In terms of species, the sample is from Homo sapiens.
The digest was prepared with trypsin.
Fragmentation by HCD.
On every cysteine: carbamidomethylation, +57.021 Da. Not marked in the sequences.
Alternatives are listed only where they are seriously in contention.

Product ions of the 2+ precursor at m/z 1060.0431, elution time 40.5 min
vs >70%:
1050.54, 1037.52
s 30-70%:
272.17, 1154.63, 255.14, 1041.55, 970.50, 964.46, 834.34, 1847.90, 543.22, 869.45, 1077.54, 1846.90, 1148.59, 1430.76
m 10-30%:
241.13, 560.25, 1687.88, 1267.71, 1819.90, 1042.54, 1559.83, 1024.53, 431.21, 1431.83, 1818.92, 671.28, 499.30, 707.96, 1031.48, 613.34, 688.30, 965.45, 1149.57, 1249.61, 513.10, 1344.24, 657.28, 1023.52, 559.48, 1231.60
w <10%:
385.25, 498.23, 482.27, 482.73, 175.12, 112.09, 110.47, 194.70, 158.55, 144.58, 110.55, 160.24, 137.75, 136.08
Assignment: [+43.0058]-MTREQYILATQQNNLPR (prob. 0.99)
Chemical formula: C89H147N29O29S | Calculated monoisotopic mass: 2118.0640 Da | Share of listed intensity explained: 52% | Source protein: Zeta-sarcoglycan (SGCZ, Q96LD1) | Protein positions: 1-17 | Taxon: Homo sapiens | Precursor neutral mass: 2118.072 Da | Residues whose order the peaks leave open: M1-R3, E4-Q5
Labelled peaks:
- 112.09: imm(R-NH3)
- 136.08: imm(Y)
- 175.12: y1
- 255.14: y2-NH3
- 272.17: y2
- 385.25: y3
- 482.27: y4-NH3
- 499.30: y4
- 613.34: y5
- 671.28: b5-H2O
- 834.34: b6-H2O
- 869.45: y7
- 964.46: b16-NH3 2+
- 965.45: b7
- 970.50: y8
- 1023.52: y9-H2O
- 1024.53: y9-NH3
- 1041.55: y9
- 1149.57: b9
- 1154.63: y10
- 1267.71: y11
- 1430.76: y12
- 1687.88: y14
- 1819.90: a15
- 1847.90: b15